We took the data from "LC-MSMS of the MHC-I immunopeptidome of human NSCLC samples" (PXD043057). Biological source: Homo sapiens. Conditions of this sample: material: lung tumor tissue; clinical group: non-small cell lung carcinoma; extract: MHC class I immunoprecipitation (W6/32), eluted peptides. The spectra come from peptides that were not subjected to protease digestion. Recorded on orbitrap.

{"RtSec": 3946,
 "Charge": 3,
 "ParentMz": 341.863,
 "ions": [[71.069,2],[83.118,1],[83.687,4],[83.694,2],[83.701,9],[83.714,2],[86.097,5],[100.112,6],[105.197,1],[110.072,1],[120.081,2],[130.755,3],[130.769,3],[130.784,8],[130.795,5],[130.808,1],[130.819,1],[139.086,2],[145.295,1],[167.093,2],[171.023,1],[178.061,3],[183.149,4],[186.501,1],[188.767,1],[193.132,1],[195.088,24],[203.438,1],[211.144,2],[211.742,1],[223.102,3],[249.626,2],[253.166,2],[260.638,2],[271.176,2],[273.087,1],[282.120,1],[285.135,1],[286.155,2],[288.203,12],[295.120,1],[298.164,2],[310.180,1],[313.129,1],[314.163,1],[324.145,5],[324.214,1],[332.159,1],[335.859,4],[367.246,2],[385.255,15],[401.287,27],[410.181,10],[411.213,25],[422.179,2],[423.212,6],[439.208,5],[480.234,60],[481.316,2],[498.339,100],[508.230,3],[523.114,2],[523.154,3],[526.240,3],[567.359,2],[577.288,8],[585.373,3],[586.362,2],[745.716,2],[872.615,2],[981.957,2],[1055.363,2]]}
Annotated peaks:
ion	m/z
y(2) +RL	288.203
y(3) +I	401.287
y(4) +P	498.339
y(5) +S	585.373
b(2) +GH	195.088
b(4) +FP	439.208
b(5) +S	526.240
y(2)-17	271.176
y(4)-17	481.316
y(5)-18	567.359
b(3)-18	324.145
b(5)-18	508.230
a(2)	167.093
a(3)	314.163
a(4)	411.213
precursor-18^3	335.859
int. PI-28	183.149
int. PI	211.144
int. HF	285.135
int. FPS	332.159
int. PIR	367.246
Imm-L/I	86.097
Imm-H	110.072
Imm-F	120.081
Possible peptides:
1. GHFPSPIRL	confident, 99%
PTMs: none
Chemical formula: C48H74N14O11
Matched intensity: 55%
Cleavages seen: 5 of 8
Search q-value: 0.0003
Source protein: DNA polymerase delta catalytic subunit (POLD1, P28340)
Residues: 784-792